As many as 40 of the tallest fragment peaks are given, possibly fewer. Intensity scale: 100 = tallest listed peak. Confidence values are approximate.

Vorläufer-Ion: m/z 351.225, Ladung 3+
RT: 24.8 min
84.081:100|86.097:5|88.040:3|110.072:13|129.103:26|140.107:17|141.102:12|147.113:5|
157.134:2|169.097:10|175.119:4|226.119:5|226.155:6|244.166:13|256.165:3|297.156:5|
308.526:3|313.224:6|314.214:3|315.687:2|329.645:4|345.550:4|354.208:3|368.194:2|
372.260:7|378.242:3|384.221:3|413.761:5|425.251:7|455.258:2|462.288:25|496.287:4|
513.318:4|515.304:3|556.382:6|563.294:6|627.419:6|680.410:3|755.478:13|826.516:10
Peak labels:
- 147.113: y1
- 244.166: y2
- 372.260: y3
- 556.382: y4
- 627.419: y5
- 314.214: y5²⁺
- 755.478: y7
- 378.242: y7²⁺
- 826.516: y8
- 413.761: y8²⁺
- 462.288: y9²⁺
- 308.526: y9³⁺
- 226.155: b2
- 425.251: b5
- 496.287: b6
- 680.410: b7
- 129.103: y1-H2O
- 169.097: b4-NH3²⁺
- 345.550: precursor-NH3³⁺
- 226.119: internal PAG
- 297.156: internal PAGA
- 368.194: internal PAGAA
- 84.081: imm. K-NH3
Sequence: KPAGAAK[Propionyl]KPK 0.90
Theoretical neutral mass: 1050.6550 Da

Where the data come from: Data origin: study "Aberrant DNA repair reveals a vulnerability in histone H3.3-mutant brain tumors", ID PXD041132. The specimen is from Homo sapiens. Digestion enzyme: trypsin. The instrument in this experiment was Q Exactive HF; ions were fragmented by HCD.